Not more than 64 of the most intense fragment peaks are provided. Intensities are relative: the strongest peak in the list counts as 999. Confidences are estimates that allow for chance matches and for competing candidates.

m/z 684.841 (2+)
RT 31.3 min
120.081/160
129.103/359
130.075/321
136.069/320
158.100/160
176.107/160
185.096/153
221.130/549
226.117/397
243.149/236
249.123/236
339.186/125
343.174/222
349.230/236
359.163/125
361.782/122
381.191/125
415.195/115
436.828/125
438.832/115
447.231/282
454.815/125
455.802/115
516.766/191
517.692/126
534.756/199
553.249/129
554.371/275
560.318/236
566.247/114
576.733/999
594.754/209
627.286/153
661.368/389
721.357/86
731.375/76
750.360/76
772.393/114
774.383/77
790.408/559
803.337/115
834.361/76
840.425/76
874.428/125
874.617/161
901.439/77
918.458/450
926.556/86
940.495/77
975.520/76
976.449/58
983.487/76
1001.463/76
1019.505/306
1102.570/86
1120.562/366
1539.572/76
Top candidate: TFTTQETLSNAR (99%)
Modifications: none; Formula: C57H93N17O22; Monoisotopic mass: 1367.6681 Da; Share of listed intensity explained: 36%; Bonds covered: 7 of 11; Protein: Glucose-6-phosphate isomerase (pgi, Q8NS31); Position in protein: 206-217; Order not fixed by the main ion series: T1-F2, S9-R12
Assignments:
790.408	y7
221.130	a2
918.458	y8
661.368	y6
1120.562	y10
1019.505	y9
447.231	y4
249.123	b2
560.318	y5
343.174	y3-17
120.081	imm(F)
772.393	y7-18
1102.570	y10-18
901.439	y8-17

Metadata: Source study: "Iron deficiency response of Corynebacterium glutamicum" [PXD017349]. The origin of the sample is Corynebacterium glutamicum ATCC 13032. The sample: strain: ATCC 13032; genotype: wild type; material: cells; medium: glucose minimal medium; time: late exponential phase; treatment: regular iron; dose: 36 µM iron. The enzyme used for digestion was trypsin. Note that the instrument was TripleTOF 6600.